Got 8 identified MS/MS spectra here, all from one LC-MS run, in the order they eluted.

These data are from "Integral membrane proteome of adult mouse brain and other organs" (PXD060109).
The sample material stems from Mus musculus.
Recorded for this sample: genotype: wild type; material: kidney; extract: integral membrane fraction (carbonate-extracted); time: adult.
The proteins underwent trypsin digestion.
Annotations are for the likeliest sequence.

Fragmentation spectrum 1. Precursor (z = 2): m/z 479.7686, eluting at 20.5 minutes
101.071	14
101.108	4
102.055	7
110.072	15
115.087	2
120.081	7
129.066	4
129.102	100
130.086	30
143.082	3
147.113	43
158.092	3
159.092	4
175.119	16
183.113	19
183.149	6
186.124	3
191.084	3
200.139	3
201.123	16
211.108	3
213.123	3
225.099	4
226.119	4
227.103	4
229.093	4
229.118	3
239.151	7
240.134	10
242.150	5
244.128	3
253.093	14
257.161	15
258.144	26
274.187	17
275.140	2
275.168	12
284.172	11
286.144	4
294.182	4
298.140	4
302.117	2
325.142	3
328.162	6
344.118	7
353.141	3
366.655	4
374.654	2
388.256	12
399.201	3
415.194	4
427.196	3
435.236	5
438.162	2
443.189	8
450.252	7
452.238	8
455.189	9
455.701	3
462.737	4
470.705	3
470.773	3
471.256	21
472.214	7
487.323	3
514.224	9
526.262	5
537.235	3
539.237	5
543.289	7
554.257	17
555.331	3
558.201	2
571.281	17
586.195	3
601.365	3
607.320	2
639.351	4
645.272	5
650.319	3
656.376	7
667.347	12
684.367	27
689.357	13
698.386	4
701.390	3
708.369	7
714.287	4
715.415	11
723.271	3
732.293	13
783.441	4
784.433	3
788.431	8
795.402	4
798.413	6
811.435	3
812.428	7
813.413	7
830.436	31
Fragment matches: 147.113 (y1) | 275.168 (y2) | 388.256 (y3) | 487.323 (y4) | 601.365 (y5) | 715.415 (y6) | 830.436 (y7) | 244.128 (b2) | 472.214 (b4) | 571.281 (b5) | 286.144 (b5^2+) | 684.367 (b6) | 812.428 (b7) | 129.102 (y1-H2O) | 130.086 (y1-NH3) | 257.161 (y2-H2O) | 258.144 (y2-NH3) | 698.386 (y6-NH3) | 813.413 (y7-NH3) | 226.119 (b2-H2O) | 227.103 (b2-NH3) | 455.189 (b4-NH3) | 554.257 (b5-NH3) | 667.347 (b6-NH3) | 795.402 (b7-NH3) | 101.108 (a1) | 543.289 (a5) | 656.376 (a6) | 784.433 (a7) | 471.256 (precursor-NH3^2+) | 328.162 (internal NNV) | 344.118 (internal DNN) | 443.189 (internal DNNV) | 101.071 (imm(Q))
Shortlist:
#1 KDNNVLQK | high

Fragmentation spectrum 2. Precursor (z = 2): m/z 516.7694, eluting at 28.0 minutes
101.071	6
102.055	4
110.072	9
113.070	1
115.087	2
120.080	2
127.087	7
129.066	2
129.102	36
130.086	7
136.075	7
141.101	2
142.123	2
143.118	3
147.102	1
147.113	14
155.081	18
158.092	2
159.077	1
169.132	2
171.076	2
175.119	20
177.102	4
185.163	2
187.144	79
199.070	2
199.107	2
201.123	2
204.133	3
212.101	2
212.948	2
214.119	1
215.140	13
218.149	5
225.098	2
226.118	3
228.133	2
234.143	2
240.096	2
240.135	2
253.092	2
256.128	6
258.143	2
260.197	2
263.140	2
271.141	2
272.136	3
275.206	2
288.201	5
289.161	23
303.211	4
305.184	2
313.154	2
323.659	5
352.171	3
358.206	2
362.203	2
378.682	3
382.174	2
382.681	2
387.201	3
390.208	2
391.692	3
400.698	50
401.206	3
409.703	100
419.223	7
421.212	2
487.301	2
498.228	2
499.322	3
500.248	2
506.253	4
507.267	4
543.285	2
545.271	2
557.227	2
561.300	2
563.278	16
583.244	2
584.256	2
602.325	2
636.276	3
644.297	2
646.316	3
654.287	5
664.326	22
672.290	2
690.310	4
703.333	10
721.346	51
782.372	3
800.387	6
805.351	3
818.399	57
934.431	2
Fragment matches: 147.113 (y1) | 218.149 (y2) | 305.184 (y3) | 362.203 (y4) | 419.223 (y5) | 506.253 (y6) | 563.278 (y7) | 664.326 (y8) | 721.346 (y9) | 818.399 (y10) | 409.703 (y10^2+) | 215.140 (b2) | 129.102 (y1-H2O) | 130.086 (y1-NH3) | 201.123 (y2-NH3) | 545.271 (y7-H2O) | 646.316 (y8-H2O) | 323.659 (y8-H2O^2+) | 703.333 (y9-H2O) | 352.171 (y9-H2O^2+) | 800.387 (y10-H2O) | 400.698 (y10-H2O^2+) | 187.144 (a2) | 127.087 (internal PG-CO) | 155.081 (internal PG) | 159.077 (internal GT) | 256.128 (internal PGT)
Shortlist:
#1 TLPGTGSGGSAK | high

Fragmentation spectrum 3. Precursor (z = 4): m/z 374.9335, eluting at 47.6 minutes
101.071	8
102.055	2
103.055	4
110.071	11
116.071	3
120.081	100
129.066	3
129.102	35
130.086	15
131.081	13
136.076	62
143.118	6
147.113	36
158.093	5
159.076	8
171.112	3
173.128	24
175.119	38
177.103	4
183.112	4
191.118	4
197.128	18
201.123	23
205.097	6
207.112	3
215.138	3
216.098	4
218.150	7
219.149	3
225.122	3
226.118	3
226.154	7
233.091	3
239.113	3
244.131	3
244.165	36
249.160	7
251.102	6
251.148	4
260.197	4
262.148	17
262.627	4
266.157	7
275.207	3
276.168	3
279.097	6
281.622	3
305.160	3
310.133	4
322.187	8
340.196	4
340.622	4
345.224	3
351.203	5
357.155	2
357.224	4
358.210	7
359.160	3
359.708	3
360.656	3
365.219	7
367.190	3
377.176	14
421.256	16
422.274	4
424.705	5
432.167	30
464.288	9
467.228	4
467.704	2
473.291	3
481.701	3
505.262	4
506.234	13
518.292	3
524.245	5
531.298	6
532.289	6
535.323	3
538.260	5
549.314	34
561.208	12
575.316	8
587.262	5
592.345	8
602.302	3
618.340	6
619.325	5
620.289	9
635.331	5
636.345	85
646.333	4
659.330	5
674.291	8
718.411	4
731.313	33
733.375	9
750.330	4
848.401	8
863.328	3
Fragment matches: 147.113 (y1) | 218.150 (y2) | 365.219 (y3) | 183.112 (y3^2+) | 464.288 (y4) | 535.323 (y5) | 281.622 (b5^2+) | 310.133 (b6^2+) | 863.328 (b8) | 432.167 (b8^2+) | 481.701 (b9^2+) | 129.102 (y1-H2O) | 130.086 (y1-NH3) | 201.123 (y2-NH3) | 518.292 (y5-NH3) | 239.113 (a2) | 102.055 (imm(E)) | 110.071 (imm(H)) | 120.081 (imm(F))
Shortlist:
#1 HETHGGEDVAVFAK | high
Apparently also in the isolation window: LYDLDKDDK/3 at m/z 375.52, with 505.262 (b4) | 620.289 (b5) | 733.375 (y6) | 848.401 (y7)

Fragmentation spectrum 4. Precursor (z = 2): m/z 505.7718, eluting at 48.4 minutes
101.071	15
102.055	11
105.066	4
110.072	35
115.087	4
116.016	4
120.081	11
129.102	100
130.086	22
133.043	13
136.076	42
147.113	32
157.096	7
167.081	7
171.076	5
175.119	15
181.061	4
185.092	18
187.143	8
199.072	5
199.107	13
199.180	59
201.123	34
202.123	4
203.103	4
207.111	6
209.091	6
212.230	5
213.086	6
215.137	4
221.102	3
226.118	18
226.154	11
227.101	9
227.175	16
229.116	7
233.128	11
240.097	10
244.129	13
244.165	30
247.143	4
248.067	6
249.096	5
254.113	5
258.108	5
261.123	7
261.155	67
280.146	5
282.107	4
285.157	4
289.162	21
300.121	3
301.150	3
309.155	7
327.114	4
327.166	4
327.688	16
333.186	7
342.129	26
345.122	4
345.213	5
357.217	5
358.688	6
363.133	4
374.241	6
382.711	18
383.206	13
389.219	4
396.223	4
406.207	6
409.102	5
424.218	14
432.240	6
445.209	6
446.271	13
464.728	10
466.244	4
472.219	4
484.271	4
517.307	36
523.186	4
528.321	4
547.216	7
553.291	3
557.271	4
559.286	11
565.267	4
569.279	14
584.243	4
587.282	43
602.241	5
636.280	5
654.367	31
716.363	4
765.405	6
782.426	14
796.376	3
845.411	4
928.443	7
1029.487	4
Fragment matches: 175.119 (y1) | 333.186 (y3) | 446.271 (y4) | 517.307 (y5) | 654.367 (y6) | 327.688 (y6^2+) | 782.426 (y7) | 229.116 (b2) | 565.267 (b5) | 765.405 (y7-NH3) | 382.711 (y7-H2O^2+) | 383.206 (y7-NH3^2+) | 201.123 (a2) | 101.071 (imm(Q)) | 110.072 (imm(H))
Shortlist:
#1 DIQHAISAR | high

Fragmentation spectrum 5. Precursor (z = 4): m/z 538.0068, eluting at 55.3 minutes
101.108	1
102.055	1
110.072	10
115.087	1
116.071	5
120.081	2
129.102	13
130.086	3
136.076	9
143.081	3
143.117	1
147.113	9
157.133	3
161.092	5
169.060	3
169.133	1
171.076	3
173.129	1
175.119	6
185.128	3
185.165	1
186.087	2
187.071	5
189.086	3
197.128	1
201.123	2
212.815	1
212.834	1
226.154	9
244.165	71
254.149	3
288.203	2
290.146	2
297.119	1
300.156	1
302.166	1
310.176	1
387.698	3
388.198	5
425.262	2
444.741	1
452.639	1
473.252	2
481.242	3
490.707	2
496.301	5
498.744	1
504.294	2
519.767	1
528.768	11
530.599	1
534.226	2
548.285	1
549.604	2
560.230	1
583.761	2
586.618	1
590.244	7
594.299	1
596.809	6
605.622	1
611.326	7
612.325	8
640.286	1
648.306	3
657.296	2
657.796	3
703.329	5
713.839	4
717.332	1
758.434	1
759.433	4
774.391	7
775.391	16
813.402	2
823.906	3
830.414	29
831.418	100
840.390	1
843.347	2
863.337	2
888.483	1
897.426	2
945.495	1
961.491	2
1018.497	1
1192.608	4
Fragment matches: 175.119 (y1) | 290.146 (y2) | 590.244 (y5) | 703.329 (y6) | 840.390 (y7) | 897.426 (y8) | 498.744 (y9^2+) | 548.285 (y10^2+) | 1192.608 (y11) | 596.809 (y11^2+) | 530.599 (y14^3+) | 823.906 (y15^2+) | 549.604 (y15^3+) | 189.086 (b2) | 560.230 (b6) | 657.296 (b7) | 171.076 (b2-H2O) | 161.092 (a2) | 102.055 (imm(E)) | 110.072 (imm(H)) | 136.076 (imm(Y))
Shortlist:
#1 STEGQGPYHPVVGHIGNEDR | high

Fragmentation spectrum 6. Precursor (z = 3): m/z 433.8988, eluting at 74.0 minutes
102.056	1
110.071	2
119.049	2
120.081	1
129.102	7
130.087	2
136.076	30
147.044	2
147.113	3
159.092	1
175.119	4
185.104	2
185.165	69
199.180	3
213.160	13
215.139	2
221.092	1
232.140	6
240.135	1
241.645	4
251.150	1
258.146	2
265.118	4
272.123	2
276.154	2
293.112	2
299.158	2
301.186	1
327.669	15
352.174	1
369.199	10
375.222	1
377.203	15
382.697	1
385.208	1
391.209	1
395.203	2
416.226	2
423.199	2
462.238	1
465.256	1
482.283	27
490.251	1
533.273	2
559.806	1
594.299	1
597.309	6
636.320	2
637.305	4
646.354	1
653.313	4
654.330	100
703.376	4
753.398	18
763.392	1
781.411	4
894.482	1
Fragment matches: 147.113 (y1) | 276.154 (y2) | 375.222 (y3) | 490.251 (y4) | 653.313 (y5) | 781.411 (y6) | 391.209 (y6^2+) | 894.482 (y7) | 293.112 (b2) | 129.102 (y1-H2O) | 130.087 (y1-NH3) | 258.146 (y2-H2O) | 763.392 (y6-H2O) | 382.697 (y6-NH3^2+) | 559.806 (y9-H2O^2+) | 265.118 (a2) | 102.056 (imm(E)) | 136.076 (imm(Y))
Shortlist:
#1 YELIKYDVEK | high

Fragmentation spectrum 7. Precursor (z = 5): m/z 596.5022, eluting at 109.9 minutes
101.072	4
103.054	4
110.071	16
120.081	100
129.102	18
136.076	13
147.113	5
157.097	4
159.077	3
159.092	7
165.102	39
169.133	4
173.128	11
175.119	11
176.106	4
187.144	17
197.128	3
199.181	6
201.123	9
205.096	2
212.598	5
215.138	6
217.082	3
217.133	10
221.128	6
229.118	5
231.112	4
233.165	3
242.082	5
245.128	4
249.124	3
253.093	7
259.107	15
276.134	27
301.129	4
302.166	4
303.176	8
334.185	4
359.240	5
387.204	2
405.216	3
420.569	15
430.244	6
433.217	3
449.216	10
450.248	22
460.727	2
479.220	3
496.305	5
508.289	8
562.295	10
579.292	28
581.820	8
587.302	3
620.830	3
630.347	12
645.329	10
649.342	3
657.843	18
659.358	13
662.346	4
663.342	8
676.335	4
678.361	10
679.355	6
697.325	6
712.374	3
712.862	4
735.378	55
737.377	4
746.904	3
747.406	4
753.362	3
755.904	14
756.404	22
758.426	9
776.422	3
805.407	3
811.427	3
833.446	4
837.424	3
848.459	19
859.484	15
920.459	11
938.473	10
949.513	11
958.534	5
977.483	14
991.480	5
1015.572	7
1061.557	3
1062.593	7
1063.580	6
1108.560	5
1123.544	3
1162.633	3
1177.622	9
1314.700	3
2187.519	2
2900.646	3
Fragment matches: 175.119 (y1) | 359.240 (y3) | 496.305 (y4) | 659.358 (y5) | 758.426 (y6) | 859.484 (y7) | 430.244 (y7^2+) | 958.534 (y8) | 1015.572 (y9) | 508.289 (y9^2+) | 1162.633 (y10) | 581.820 (y10^2+) | 630.347 (y11^2+) | 420.569 (y11^3+) | 249.124 (b2) | 231.112 (b2-H2O) | 221.128 (a2) | 405.216 (internal FGVT) | 101.072 (imm(Q)) | 110.071 (imm(H)) | 120.081 (imm(F)) | 136.076 (imm(Y))
Shortlist:
#1 FTDTNPQVYHQSSLTPFGVTVYHALR | fairly high

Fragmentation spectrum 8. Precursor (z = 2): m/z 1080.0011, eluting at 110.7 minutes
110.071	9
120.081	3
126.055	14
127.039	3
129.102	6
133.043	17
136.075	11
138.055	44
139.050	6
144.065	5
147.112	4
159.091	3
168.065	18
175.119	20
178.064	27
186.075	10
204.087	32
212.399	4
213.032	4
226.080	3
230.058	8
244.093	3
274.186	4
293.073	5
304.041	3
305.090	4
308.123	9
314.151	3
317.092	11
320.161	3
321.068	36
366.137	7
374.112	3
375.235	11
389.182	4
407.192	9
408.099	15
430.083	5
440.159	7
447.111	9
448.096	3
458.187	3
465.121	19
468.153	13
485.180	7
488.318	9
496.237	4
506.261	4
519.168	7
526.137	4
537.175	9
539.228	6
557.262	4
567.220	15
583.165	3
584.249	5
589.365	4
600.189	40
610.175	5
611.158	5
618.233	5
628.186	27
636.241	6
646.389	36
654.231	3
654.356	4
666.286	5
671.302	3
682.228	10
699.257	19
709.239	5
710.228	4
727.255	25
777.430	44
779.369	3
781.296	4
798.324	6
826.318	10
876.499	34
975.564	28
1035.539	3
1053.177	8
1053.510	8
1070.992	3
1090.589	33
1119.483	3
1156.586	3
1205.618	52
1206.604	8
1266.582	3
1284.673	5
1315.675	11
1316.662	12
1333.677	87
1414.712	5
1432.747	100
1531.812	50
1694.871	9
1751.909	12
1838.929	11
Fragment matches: 175.119 (y1) | 274.186 (y2) | 375.235 (y3) | 488.318 (y4) | 589.365 (y5) | 646.389 (y6) | 777.430 (y7) | 876.499 (y8) | 975.564 (y9) | 1090.589 (y10) | 1205.618 (y11) | 1333.677 (y12) | 1432.747 (y13) | 1531.812 (y14) | 1694.871 (y15) | 1751.909 (y16) | 1838.929 (y17) | 321.068 (b2) | 408.099 (b3) | 465.121 (b4) | 628.186 (b5) | 727.255 (b6) | 826.318 (b7) | 1315.675 (y12-H2O) | 1316.662 (y12-NH3) | 447.111 (b4-H2O) | 610.175 (b5-H2O) | 709.239 (b6-H2O) | 133.043 (a1) | 293.073 (a2) | 600.189 (a5) | 699.257 (a6) | 798.324 (a7) | 1070.992 (precursor-H2O^2+) | 244.093 (internal QD) | 305.090 (internal C(cam)SG) | 308.123 (internal SGY) | 320.161 (internal GYV) | 389.182 (internal VMGT) | 407.192 (internal SGYV) | 458.187 (internal VQDD) | 468.153 (internal C(cam)SGY) | 136.075 (imm(Y))
Shortlist:
#1 C(cam)C(cam)SGYVVQDDVVMGTLTVR | high